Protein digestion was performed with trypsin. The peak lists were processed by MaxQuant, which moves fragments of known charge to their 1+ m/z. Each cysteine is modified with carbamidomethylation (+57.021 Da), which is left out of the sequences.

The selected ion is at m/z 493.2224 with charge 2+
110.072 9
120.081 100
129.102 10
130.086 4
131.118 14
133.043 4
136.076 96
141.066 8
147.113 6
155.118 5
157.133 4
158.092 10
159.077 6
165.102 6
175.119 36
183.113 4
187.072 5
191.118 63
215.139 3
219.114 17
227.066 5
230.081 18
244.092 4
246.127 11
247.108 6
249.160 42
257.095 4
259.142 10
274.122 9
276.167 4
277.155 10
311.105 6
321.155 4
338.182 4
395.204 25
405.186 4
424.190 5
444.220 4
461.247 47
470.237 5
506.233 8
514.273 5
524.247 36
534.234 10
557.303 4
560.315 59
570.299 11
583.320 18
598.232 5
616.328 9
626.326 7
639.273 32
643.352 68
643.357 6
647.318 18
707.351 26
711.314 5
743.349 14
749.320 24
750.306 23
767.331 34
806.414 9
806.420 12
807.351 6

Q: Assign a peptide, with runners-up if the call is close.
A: AFQDEGYR - firm, 99%

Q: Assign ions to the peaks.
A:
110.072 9 ?
120.081 100 Imm-F
129.102 10 ?
130.086 4 ?
131.118 14 ?
133.043 4 ?
136.076 96 Imm-Y
141.066 8 ?
147.113 6 ?
155.118 5 ?
157.133 4 ?
158.092 10 y1-NH3
159.077 6 int(EG-CO)
165.102 6 ?
175.119 36 y1
183.113 4 ?
187.072 5 int(EG)
191.118 63 a2
215.139 3 ?
219.114 17 b2
227.066 5 ?
230.081 18 ?
244.092 4 int(QD)
246.127 11 ?
247.108 6 ?
249.160 42 ?
257.095 4 ?
259.142 10 ?
274.122 9 ?
276.167 4 ?
277.155 10 ?
311.105 6 ?
321.155 4 y2-NH3
338.182 4 y2
395.204 25 y3
405.186 4 ?
424.190 5 ?
444.220 4 ?
461.247 47 ?
470.237 5 ?
506.233 8 y4-H2O
514.273 5 ?
524.247 36 y4
534.234 10 ?
557.303 4 ?
560.315 59 ?
570.299 11 ?
583.320 18 ?
598.232 5 ?
616.328 9 ?
626.326 7 ?
639.273 32 y5
643.352 68 ?
643.357 6 ?
647.318 18 ?
707.351 26 ?
711.314 5 ?
743.349 14 ?
749.320 24 y6-H2O
750.306 23 y6-NH3
767.331 34 y6
806.414 9 ?
806.420 12 ?
807.351 6 ?